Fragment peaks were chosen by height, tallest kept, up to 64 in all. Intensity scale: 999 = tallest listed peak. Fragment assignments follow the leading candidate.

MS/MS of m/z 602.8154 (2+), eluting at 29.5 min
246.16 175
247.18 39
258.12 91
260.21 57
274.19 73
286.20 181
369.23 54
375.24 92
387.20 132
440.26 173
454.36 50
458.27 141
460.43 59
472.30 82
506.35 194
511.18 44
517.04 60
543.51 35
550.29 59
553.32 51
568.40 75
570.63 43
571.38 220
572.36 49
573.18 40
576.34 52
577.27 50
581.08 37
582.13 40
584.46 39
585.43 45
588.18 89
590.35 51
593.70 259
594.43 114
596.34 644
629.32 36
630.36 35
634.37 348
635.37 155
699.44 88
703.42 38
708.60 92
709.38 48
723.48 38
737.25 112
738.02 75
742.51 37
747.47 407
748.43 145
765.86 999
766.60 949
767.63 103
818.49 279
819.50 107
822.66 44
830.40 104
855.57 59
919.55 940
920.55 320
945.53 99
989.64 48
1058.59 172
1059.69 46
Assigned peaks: 258.12 (a3) | 260.21 (y2) | 286.20 (b3) | 369.23 (b4-18) | 375.24 (y3) | 387.20 (b4) | 440.26 (b5-18) | 458.27 (b5) | 460.43 (y8^2) | 506.35 (y4) | 517.04 (y9^2) | 553.32 (b6-18) | 571.38 (b6) | 572.36 (b6 M+1) | 593.70 (parent-18^2) | 634.37 (y5) | 635.37 (y5 M+1) | 699.44 (b7) | 747.47 (y6) | 748.43 (y6 M+1) | 818.49 (y7) | 819.50 (y7 M+1) | 830.40 (b8) | 919.55 (y8) | 920.55 (y8 M+1) | 945.53 (b9) | 1058.59 (b10) | 1059.69 (b10 M+1)
Peptide call: DGITAIQMDIK, 99%
PTMs: none; Molecular formula: C51H89N13O18S; Matched intensity: 52%; Backbone bonds with an ion: 9 of 10; Residues whose order the peaks leave open: D1-G2

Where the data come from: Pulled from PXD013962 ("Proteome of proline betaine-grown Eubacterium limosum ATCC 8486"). Sample from Eubacterium limosum. Sample conditions: strain: ATCC 8486; material: cells; medium: defined medium with 50 mM proline betaine; treatment: growth substrate proline betaine. The enzyme used for digestion was trypsin. Data acquired on Orbitrap Fusion. Fragment masses are of low resolution, good to about 0.5 m/z.